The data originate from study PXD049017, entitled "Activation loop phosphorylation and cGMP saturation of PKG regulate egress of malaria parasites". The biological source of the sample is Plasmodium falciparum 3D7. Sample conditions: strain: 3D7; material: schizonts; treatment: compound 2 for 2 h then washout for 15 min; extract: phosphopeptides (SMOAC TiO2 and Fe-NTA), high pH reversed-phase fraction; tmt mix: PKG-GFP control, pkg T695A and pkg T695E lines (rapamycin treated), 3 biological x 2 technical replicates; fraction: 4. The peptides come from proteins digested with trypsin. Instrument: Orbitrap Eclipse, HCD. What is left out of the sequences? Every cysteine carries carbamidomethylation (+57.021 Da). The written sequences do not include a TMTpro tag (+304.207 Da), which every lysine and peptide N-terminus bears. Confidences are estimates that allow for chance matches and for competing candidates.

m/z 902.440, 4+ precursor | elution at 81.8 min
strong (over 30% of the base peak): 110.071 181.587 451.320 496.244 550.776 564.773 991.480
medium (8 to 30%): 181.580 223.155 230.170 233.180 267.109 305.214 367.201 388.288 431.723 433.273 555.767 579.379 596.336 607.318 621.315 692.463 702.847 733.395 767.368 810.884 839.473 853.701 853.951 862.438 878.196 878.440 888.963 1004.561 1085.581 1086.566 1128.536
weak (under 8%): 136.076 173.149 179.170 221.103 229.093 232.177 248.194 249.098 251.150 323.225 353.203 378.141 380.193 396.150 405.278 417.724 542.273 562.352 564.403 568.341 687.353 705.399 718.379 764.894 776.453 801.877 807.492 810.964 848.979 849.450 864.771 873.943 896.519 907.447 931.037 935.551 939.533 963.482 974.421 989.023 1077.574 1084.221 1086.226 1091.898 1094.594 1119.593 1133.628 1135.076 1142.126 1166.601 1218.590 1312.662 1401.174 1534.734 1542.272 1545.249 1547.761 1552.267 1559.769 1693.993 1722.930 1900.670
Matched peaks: 451.32 -> y1, 579.38 -> y2, 692.46 -> y3, 807.49 -> y4, 935.55 -> y5, 433.27 -> b1, 596.34 -> b2, 733.40 -> b3, 367.20 -> b3^2, 862.44 -> b4, 431.72 -> b4^2, 991.48 -> b5, 496.24 -> b5^2, 1128.54 -> b6, 564.77 -> b6^2, 621.32 -> b7^2, 702.85 -> b8^2, 767.37 -> b9^2, 810.88 -> b10^2, 562.35 -> y2-17, 1004.56 -> y6-98, 1119.59 -> y7-98, 776.45 -> y8-98^2, 555.77 -> b6-18^2, 801.88 -> b10-18^2, 405.28 -> a1, 568.34 -> a2, 705.40 -> a3, 963.48 -> a5, 223.16 -> internal HI-28, 249.10 -> internal HE-18, 251.15 -> internal HI, 267.11 -> internal HE, 378.14 -> internal HEE-18, 380.19 -> internal EHI, 396.15 -> internal HEE, 110.07 -> immonium H, 136.08 -> immonium Y, 305.21 -> cleaved tag
Leading candidate: QYHEEHIYESLGS[Phospho]KDS[Phospho]QDLQK
P(correct): 70%
Other contenders: QYHEEHIYES[Phospho]LGSKDS[Phospho]QDLQK [30%]
Too few site-determining ions to place the modification firmly.
From protein: Malaria antigen (PF3D7_1325400, Q8IE65)
Position in protein: 685-705
Taxon: Plasmodium falciparum
Observed mass: 3605.731 Da